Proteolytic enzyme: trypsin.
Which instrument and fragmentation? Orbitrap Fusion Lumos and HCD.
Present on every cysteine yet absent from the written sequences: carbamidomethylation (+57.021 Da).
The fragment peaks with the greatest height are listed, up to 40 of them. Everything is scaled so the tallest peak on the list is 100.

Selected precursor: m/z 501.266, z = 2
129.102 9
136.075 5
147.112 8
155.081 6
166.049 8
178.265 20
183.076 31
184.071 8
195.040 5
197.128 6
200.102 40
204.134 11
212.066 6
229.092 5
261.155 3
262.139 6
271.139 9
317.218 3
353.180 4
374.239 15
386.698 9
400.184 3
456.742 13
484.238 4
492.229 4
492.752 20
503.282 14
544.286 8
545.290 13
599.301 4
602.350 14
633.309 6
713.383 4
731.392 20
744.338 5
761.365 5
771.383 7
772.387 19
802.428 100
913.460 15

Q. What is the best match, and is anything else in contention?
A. AQAEVEGLGK (0.99)

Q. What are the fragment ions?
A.
129.102  y1-18
147.112  y1
183.076  b2-17
200.102  b2
204.134  y2
271.139  b3
317.218  y3
374.239  y4
400.184  b4
456.742  y9-18^2+
492.752  p-17^2+
503.282  y5
602.350  y6
713.383  y7-18
731.392  y7
802.428  y8
913.460  y9-17